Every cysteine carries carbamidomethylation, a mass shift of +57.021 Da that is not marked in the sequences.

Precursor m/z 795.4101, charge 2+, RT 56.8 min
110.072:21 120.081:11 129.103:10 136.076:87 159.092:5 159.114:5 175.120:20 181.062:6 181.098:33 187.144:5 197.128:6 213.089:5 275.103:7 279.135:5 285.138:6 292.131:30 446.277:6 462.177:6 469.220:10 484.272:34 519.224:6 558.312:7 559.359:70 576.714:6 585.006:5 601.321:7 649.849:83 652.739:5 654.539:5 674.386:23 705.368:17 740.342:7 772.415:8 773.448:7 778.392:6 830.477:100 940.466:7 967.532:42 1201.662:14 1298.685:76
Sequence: YQPSFHGVDLSALR - 0.99
Modifications: none
Monoisotopic mass: 1588.7998 Da
Mass error: +3.7 ppm
Matched intensity: 80%
From protein: Histone-arginine methyltransferase CARM1 (CARM1, Q86X55)
Position in protein: 314-327
Species: Homo sapiens
Ions assigned: 830.477 (y8); 136.076 (Y immonium); 649.849 (y12^2+); 1298.685 (y12); 559.359 (y5); 967.532 (y9); 484.272 (y9^2+); 292.131 (b2); 674.386 (y6); 110.072 (H immonium); 175.120 (y1); 705.368 (y13-17^2+); 120.081 (F immonium); 469.220 (internal PSFH); 773.448 (y7); 275.103 (b2-17); 601.321 (y11^2+); 285.138 (internal FH); 446.277 (y4)

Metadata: Sampled organism(s): Homo sapiens. Fragmented using HCD.